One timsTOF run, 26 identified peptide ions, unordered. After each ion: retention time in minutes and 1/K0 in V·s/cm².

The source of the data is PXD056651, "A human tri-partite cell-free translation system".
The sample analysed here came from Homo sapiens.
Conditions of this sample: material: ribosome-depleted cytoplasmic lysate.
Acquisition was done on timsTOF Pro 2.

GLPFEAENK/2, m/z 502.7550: 46.4 min, 1/K0 0.790
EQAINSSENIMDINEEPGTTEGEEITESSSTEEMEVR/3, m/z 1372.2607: 80.6 min, 1/K0 1.193
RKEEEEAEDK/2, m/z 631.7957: 3.2 min, 1/K0 0.876
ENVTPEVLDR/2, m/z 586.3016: 46.2 min, 1/K0 0.890
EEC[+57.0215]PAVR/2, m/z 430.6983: 13.2 min, 1/K0 0.761
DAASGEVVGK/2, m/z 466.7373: 16.1 min, 1/K0 0.787
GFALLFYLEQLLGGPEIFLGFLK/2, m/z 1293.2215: 107.8 min, 1/K0 1.352
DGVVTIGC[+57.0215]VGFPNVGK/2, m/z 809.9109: 86.6 min, 1/K0 1.046
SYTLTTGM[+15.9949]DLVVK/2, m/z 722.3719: 63.7 min, 1/K0 1.025
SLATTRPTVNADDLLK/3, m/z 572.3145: 60.6 min, 1/K0 0.788
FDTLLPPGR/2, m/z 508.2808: 61.4 min, 1/K0 0.815
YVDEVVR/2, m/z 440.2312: 27.2 min, 1/K0 0.773
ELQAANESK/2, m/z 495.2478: 10.4 min, 1/K0 0.811
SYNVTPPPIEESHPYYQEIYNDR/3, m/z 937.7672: 71.6 min, 1/K0 0.998
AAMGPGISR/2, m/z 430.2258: 24.2 min, 1/K0 0.768
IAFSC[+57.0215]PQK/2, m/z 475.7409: 32.2 min, 1/K0 0.777
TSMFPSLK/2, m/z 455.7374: 60.2 min, 1/K0 0.781
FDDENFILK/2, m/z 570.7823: 70.0 min, 1/K0 0.893
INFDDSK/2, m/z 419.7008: 24.4 min, 1/K0 0.752
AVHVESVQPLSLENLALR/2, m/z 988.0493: 84.8 min, 1/K0 1.183
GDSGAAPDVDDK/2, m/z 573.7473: 15.3 min, 1/K0 0.844
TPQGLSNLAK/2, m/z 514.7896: 35.6 min, 1/K0 0.835
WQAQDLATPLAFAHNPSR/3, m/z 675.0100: 77.8 min, 1/K0 0.967
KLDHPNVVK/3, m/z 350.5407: 13.4 min, 1/K0 0.718
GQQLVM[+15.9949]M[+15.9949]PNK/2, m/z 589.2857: 20.7 min, 1/K0 0.870
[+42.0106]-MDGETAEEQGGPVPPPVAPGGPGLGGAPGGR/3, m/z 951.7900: 85.6 min, 1/K0 1.037